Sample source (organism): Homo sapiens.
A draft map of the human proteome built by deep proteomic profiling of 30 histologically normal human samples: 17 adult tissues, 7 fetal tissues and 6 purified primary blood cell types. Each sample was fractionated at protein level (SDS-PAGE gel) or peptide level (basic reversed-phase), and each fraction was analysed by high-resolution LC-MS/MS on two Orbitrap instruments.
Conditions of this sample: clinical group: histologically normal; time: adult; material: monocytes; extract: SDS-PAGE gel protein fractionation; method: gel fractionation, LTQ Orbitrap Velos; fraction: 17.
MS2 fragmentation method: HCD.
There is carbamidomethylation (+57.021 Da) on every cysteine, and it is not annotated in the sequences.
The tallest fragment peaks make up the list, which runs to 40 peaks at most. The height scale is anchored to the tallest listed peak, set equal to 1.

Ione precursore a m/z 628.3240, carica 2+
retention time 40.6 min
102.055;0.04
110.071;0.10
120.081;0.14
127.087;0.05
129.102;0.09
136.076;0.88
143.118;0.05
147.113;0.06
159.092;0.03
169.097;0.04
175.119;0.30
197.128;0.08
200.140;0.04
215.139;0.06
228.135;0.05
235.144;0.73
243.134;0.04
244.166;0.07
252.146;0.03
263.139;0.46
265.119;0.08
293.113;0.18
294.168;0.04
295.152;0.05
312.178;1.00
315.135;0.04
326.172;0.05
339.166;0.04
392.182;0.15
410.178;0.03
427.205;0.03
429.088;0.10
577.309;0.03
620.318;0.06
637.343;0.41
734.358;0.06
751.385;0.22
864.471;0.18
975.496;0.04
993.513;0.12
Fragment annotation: 102.055 imm(E), 110.071 imm(H), 136.076 imm(Y), 175.119 y1, 200.140 LN-CO internal, 215.139 EL-CO internal, 228.135 LN internal, 235.144 a2, 243.134 EL internal, 263.139 b2, 265.119 YE-CO internal, 293.113 YE internal, 294.168 y2-H2O, 295.152 y2-NH3, 312.178 y2, 326.172 PLD internal, 392.182 b3, 410.178 y3-NH3, 427.205 y3, 620.318 y5-NH3, 637.343 y5, 734.358 y6-NH3, 751.385 y6, 864.471 y7, 975.496 y8-H2O, 993.513 y8
Peptide call: VYELNPLDHR, probability 0.99
Chemical formula: C56H86N16O17
Theoretical neutral mass: 1254.6357 Da
Intensity explained: 86%
Bond coverage: 7 of 9
Residues whose order the peaks leave open: V1-Y2, P6-L7